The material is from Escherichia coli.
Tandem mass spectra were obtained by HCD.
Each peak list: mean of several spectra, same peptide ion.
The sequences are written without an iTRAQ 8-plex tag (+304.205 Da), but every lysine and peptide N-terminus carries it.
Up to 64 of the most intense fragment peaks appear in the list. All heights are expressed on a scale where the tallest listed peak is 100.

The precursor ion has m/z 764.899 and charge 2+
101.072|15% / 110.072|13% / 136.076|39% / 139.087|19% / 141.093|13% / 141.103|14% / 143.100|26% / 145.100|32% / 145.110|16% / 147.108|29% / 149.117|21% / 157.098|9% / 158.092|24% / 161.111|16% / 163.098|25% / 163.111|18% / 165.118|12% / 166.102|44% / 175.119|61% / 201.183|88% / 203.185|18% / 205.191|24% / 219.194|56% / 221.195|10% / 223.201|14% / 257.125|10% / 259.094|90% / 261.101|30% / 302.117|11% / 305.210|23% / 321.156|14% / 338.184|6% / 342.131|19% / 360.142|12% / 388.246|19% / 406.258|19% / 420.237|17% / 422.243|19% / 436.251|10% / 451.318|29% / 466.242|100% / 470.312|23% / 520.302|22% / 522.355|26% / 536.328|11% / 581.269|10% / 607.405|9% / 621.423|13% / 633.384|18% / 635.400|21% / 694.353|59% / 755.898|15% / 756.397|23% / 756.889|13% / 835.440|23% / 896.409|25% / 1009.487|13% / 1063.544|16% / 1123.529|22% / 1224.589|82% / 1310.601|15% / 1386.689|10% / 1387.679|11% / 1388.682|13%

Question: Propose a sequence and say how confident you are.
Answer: TNLSDLDQYR
Posterior probability: 0.99
Not ruled out: n/a

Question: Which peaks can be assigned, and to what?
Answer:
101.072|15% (imm(Q)) / 110.072|13% (unassigned) / 136.076|39% (imm(Y)) / 139.087|19% (unassigned) / 141.093|13% (unassigned) / 141.103|14% (unassigned) / 143.100|26% (unassigned) / 145.100|32% (unassigned) / 145.110|16% (unassigned) / 147.108|29% (unassigned) / 149.117|21% (unassigned) / 157.098|9% (unassigned) / 158.092|24% (y1-NH3) / 161.111|16% (unassigned) / 163.098|25% (unassigned) / 163.111|18% (unassigned) / 165.118|12% (unassigned) / 166.102|44% (unassigned) / 175.119|61% (y1) / 201.183|88% (unassigned) / 203.185|18% (unassigned) / 205.191|24% (unassigned) / 219.194|56% (unassigned) / 221.195|10% (unassigned) / 223.201|14% (unassigned) / 257.125|10% (unassigned) / 259.094|90% (unassigned) / 261.101|30% (unassigned) / 302.117|11% (unassigned) / 305.210|23% (tag ion) / 321.156|14% (y2-NH3) / 338.184|6% (y2) / 342.131|19% (unassigned) / 360.142|12% (unassigned) / 388.246|19% (unassigned) / 406.258|19% (b1) / 420.237|17% (unassigned) / 422.243|19% (unassigned) / 436.251|10% (unassigned) / 451.318|29% (unassigned) / 466.242|100% (y3) / 470.312|23% (unassigned) / 520.302|22% (b2) / 522.355|26% (unassigned) / 536.328|11% (unassigned) / 581.269|10% (y4) / 607.405|9% (unassigned) / 621.423|13% (unassigned) / 633.384|18% (b3) / 635.400|21% (unassigned) / 694.353|59% (y5) / 755.898|15% (precursor-H2O^2+) / 756.397|23% (precursor-NH3^2+) / 756.889|13% (precursor-NH3^2+ iso1) / 835.440|23% (b5) / 896.409|25% (y7) / 1009.487|13% (y8) / 1063.544|16% (b7) / 1123.529|22% (y9) / 1224.589|82% (unassigned) / 1310.601|15% (unassigned) / 1386.689|10% (unassigned) / 1387.679|11% (unassigned) / 1388.682|13% (unassigned)